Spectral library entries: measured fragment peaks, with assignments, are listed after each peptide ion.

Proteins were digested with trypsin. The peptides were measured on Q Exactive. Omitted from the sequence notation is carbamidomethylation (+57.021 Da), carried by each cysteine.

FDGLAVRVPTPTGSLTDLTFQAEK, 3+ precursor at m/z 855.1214
1052.525 [10000] [y9+]
1056.588 [6176] [b10+]
951.482 [4473] [y8+]
723.365 [4451] [y6+]
405.213 [3099]
1066.563 [3053] [y20++ iso1]
622.321 [2882] [y5+]
836.449 [2558] [y7+]
136.076 [2127]
347.191 [1939] [y3+]
1038.573 [1847] [b10-H2O+]
858.482 [1814] [b8+]
1309.653 [1813] [y12+]
1066.067 [1790] [y20++]
1028.582 [1779] [a10+]
1031.049 [1624]
1209.139 [1256]
258.144 [1212] [y2-H2O+]
147.112 [1144] [y1+]
199.107 [1105] [int(PT)]
263.102 [1092] [b2+]
981.522 [1084]
171.113 [1077] [int(GL)]
1151.124 [976] [y22++]
1165.604 [956] [y10+]
1040.788 [529]
286.139 [506] [int(DGL)]
1252.643 [499] [y11+]
794.483 [497]
175.119 [496]
387.201 [478]
475.251 [473] [y4+]
357.177 [466] [int(DGLA)]
759.411 [463] [b7+]
Reliability: 0.99

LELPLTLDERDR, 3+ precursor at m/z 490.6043
243.134 [10000] [b2+]
215.139 [9402] [a2+]
175.119 [6796] [y1+]
557.796 [6653] [y9++]
288.148 [3833] [y4++]
136.076 [3300]
183.149 [2449] [int(LP-CO)]
290.147 [2335] [y2+]
509.268 [2195] [y8++]
211.145 [2078] [int(LP)]
452.728 [1656] [y7++]
614.336 [1495] [y10++]
143.118 [1285]
147.113 [1283]
185.165 [1201]
629.365 [1131]
372.199 [1042] [y9+++]
199.180 [801]
159.091 [786]
201.123 [778]
173.128 [742]
666.358 [341]
133.086 [330]
1026.656 [329]
575.290 [321] [y4+]
540.303 [316] [int(PLTLD)]
955.510 [313]
227.175 [311]
187.144 [311]
158.092 [309] [y1-NH3+]
345.662 [305] [y5++]
Reliability: 0.99

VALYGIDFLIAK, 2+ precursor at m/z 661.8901
171.112 [10000] [b2+]
876.516 [7501] [y8+]
1039.578 [5582] [y9+]
136.075 [4132] [imm(Y)]
143.117 [3317] [a2+]
218.149 [2579] [y2+]
1062.081 [1926]
249.158 [1673]
284.196 [1671] [b3+]
706.412 [1535] [y6+]
263.139 [1329]
608.987 [1249]
546.290 [1233]
376.184 [1139] [int(IDF)]
331.232 [914] [y3+]
433.207 [885] [int(GIDF)]
405.213 [826] [int(ALYG)]
256.735 [501]
483.979 [484]
239.175 [475]
159.091 [469]
351.488 [469]
228.133 [465]
234.163 [443]
220.105 [236]
438.266 [233]
314.795 [231]
701.004 [213]
Reliability: 0.99

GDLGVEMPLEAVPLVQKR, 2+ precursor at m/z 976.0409
1249.761 [10000] [y11+]
740.478 [4117] [y6+]
1380.800 [1772] [y12+]
1509.848 [1708] [y13+]
910.583 [1638] [y8+]
571.273 [1156] [b6+]
175.119 [971] [y1+]
136.076 [958]
343.161 [824] [b4+]
286.139 [704] [b3+]
183.149 [700] [int(PL-CO)]
340.187 [698] [int(PLE)]
1039.626 [694] [y9+]
169.097 [664]
1030.091 [531]
211.144 [373] [int(PL)]
839.549 [231] [y7+]
442.228 [230] [b5+]
201.124 [116]
1015.478 [114]
Reliability: 0.99